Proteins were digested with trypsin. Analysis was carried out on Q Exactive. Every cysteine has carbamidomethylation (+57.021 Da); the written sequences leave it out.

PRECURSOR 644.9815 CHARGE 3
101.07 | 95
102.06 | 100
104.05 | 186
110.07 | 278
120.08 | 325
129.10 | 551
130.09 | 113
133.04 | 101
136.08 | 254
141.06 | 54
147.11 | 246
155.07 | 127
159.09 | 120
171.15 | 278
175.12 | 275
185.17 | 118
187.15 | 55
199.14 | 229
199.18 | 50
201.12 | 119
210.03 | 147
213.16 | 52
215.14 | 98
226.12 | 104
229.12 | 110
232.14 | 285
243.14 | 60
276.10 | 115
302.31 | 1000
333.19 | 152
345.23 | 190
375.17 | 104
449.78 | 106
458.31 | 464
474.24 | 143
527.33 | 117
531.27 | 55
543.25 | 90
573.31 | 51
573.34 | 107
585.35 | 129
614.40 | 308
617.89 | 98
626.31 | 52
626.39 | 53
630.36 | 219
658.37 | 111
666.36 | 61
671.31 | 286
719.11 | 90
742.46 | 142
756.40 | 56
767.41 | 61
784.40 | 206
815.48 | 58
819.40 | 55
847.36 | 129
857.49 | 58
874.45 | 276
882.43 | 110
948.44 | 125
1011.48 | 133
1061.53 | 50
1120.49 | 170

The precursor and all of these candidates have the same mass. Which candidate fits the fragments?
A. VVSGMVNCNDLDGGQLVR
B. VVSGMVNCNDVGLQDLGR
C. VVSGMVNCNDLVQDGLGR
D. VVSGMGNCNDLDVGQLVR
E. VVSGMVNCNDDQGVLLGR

E fits best. b and y ions matched in the spectrum: 5 for A, 7 for B, 7 for C, 4 for D and 10 for E.

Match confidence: 0.99
Labelled peaks:
175.12 → y1+
232.14 → y2+
345.23 → y3+
458.31 → y4+
614.40 → y6+
742.46 → y7+
857.49 → y8+
199.14 → b2+
474.24 → b5+
573.31 → b6+
171.15 → a2+
276.10 → internal SGM
375.17 → internal VSGM
101.07 → Imm-Q
104.05 → Imm-M
133.04 → Imm-C(cam)